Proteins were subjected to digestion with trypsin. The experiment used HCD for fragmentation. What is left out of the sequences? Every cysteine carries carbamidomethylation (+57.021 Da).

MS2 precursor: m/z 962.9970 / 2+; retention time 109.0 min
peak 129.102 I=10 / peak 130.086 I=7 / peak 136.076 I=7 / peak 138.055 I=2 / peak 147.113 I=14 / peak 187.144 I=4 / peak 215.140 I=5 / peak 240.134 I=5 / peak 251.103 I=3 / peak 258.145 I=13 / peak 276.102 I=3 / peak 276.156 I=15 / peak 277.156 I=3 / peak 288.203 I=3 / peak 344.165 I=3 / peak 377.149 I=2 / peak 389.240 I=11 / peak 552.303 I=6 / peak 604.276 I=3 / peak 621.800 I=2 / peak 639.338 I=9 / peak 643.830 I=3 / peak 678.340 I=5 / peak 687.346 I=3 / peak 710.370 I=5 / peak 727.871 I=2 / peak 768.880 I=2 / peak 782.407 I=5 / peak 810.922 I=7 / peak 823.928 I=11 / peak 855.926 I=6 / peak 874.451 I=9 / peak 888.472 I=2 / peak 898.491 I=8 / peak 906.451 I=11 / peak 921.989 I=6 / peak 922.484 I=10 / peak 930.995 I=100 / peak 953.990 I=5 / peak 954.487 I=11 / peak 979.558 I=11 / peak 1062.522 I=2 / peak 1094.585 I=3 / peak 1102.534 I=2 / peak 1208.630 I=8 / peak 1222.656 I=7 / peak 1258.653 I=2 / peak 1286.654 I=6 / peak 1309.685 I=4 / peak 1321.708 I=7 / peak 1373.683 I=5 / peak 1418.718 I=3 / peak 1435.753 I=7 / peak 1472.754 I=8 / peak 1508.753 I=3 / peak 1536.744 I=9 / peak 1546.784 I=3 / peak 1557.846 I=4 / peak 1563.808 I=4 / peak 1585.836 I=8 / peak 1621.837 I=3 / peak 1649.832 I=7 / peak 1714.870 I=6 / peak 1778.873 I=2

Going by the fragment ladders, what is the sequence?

Precursor: m/z 962.9970; charge: 2+; neutral mass: 1923.979 Da.

From the C-terminus, the y series, with water plus one proton (19.018) as its origin:
y1 147.113: +128.095 = K
y2 276.156: +129.043 = E
y3 389.240: +113.084 = L/I
y4 552.303: +163.063 = Y
y5 639.338: +87.035 = S
y6 710.370: +71.032 = A
y8 979.558: +269.188 = perhaps L/I + R (order unknown)
y9 1094.585: +115.027 = D
y10 1208.630: +114.045 = N
y11 1321.708: +113.078 = L/I
y12 1435.753: +114.045 = N
y13 1563.808: +128.055 = Q
Last y ion to whole peptide (MH+): 361.18 = a gap that this step does not resolve

The b-ion series, read from the N-terminus, with a start of 1.007 (one proton):
b2 215.140: +214.133 = perhaps L/I + T (order unknown)
b ion 604.276: +389.136 = a gap that this step does not resolve
b ion 1102.534: +498.258 = a gap that this step does not resolve
b ion 1286.654: +184.120 = perhaps A + L/I (order unknown)
b ion 1373.683: +87.029 = S
b ion 1536.744: +163.061 = Y
b ion 1649.832: +113.088 = L/I
b ion 1778.873: +129.041 = E
Remainder from the last b ion to MH+ minus water: 128.10 = K

The complement of y 1563.808 lies 147.05 from b 215.140: M(+15.99)
The complement of y 979.558 lies 156.10 from b 1102.534: R
The complement of y 710.370 lies 113.09 from b 1102.534: L/I

Sequence with mass gaps: <gap 214.133>M(ox)QNLNDRLASYLEK. L = Leu or Ile.

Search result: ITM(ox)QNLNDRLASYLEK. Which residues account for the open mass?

IT weighs 214.132, for the gap of 214.133.
The peptide's calculated mass is 1923.972 Da.

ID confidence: 99%
Identified fragments:
| m/z | ion |
|---|---|
| 147.113 | y1 |
| 276.156 | y2 |
| 389.240 | y3 |
| 552.303 | y4 |
| 639.338 | y5 |
| 710.370 | y6 |
| 979.558 | y8 |
| 1094.585 | y9 |
| 1208.630 | y10 |
| 1321.708 | y11 |
| 1435.753 | y12 |
| 1563.808 | y13 |
| 782.407 | y13(2+) |
| 855.926 | y14(2+) |
| 906.451 | y15(2+) |
| 215.140 | b2 |
| 604.276 | b5 |
| 1102.534 | b9 |
| 1286.654 | b11 |
| 643.830 | b11(2+) |
| 1373.683 | b12 |
| 687.346 | b12(2+) |
| 1536.744 | b13 |
| 768.880 | b13(2+) |
| 1649.832 | b14 |
| 1778.873 | b15 |
| 129.102 | y1-H2O |
| 130.086 | y1-NH3 |
| 258.145 | y2-H2O |
| 1418.718 | y12-NH3 |
| 1546.784 | y13-NH3 |
| 823.928 | y14-CH4SO(2+) |
| 874.451 | y15-CH4SO(2+) |
| 344.165 | b3-H2O |
| 1222.656 | b11-CH4SO |
| 1309.685 | b12-CH4SO |
| 678.340 | b12-H2O(2+) |
| 1472.754 | b13-CH4SO |
| 1585.836 | b14-CH4SO |
| 1714.870 | b15-CH4SO |
| 187.144 | a2 |
| 1258.653 | a11 |
| 1508.753 | a13 |
| 1621.837 | a14 |
| 930.995 | p-CH4SO(2+) |
| 953.990 | p-H2O(2+) |
| 954.487 | p-NH3(2+) |
| 251.103 | int(SY) |
| 276.102 | int(M(ox)Q) |
| 277.156 | int(YL) |
| 377.149 | int(TM(ox)Q) |
| 136.076 | Y immonium |